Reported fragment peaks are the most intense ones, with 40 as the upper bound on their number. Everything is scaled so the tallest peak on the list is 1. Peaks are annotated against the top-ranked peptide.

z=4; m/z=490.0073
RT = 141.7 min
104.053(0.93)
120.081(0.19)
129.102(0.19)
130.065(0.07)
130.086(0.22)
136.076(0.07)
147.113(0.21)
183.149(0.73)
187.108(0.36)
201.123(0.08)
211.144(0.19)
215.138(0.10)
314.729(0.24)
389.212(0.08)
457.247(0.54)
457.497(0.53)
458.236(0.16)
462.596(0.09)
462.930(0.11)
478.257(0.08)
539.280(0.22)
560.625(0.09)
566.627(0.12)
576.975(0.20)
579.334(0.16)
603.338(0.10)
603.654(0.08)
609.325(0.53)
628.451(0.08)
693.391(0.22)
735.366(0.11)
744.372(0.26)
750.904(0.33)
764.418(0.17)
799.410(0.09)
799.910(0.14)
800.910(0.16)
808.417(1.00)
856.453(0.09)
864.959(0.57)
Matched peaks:
* 147.113 = y1
* 628.451 = y5
* 314.729 = y5^2+
* 579.334 = y9^2+
* 693.391 = y11^2+
* 462.596 = y11^3+
* 750.904 = y12^2+
* 808.417 = y13^2+
* 539.280 = y13^3+
* 864.959 = y14^2+
* 576.975 = y14^3+
* 609.325 = y15^3+
* 457.247 = y15^4+
* 129.102 = y1-18
* 130.086 = y1-17
* 799.410 = y13-18^2+
* 799.910 = y13-17^2+
* 856.453 = y14-17^2+
* 183.149 = int(PL-28)
* 211.144 = int(PL)
* 104.053 = Imm-M
* 457.497 = y15^4+ iso1
* 462.930 = y11^3+ iso1
Best match: MPLDDLDREDEVRLLK [very high, 99%]
Chemical formula: C83H141N23O29S | Theoretical neutral mass: 1955.9986 Da | Matched intensity: 77% | From protein: Nuclear pore complex protein Nup107 (NUP107, P57740) | Position in protein: 333-348 | Species: Homo sapiens | Precursor neutral mass: 1956.000 Da

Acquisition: Material from Homo sapiens was analysed. The sample: material: colorectal tissue, microdissected cells (FFPE); clinical group: adenoma. Proteins were cut into peptides with trypsin. Fragmented by HCD.